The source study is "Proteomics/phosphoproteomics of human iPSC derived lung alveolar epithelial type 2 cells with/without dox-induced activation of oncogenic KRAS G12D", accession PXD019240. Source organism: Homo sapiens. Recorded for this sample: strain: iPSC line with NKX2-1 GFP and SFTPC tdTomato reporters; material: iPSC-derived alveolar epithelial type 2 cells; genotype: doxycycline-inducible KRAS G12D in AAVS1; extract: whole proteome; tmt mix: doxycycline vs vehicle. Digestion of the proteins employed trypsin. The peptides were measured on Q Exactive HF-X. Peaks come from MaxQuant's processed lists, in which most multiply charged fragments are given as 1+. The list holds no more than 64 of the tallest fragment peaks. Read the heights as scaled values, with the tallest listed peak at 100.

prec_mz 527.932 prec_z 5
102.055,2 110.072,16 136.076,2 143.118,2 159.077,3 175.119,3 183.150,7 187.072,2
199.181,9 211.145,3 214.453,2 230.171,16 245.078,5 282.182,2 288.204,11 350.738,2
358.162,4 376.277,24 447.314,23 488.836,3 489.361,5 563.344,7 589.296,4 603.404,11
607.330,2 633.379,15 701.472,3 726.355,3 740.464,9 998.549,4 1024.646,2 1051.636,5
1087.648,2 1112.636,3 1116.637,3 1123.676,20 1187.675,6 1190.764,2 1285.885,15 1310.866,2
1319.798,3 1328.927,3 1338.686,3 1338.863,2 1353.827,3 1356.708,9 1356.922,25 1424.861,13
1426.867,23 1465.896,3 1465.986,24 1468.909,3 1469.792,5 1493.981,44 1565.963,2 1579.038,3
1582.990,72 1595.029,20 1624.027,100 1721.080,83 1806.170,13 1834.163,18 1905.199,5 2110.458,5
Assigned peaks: 376.277 is y1 | 447.314 is y2 | 633.379 is y4 | 1285.885 is b5 | 1356.922 is b6 | 1493.981 is b7 | 1328.927 is a6 | 1465.986 is a7 | 282.182 is internal-PLA | 102.055 is imm. E | 110.072 is imm. H | 230.171 is intact tag
Peptide candidates:
1. [TMT6plex]-K[TMT6plex]IVK[TMT6plex]EAHEPLAVADAK[TMT6plex], probability 0.90
Chemical formula: C109[13C]16H211N25[15N]4O31
Calculated monoisotopic mass: 2634.6244 Da
Share of listed intensity explained: 28%
Organism: Homo sapiens
Precursor neutral mass: 2634.624 Da
Stretches of unproven order: K1-E5, E8-V12, A13-D14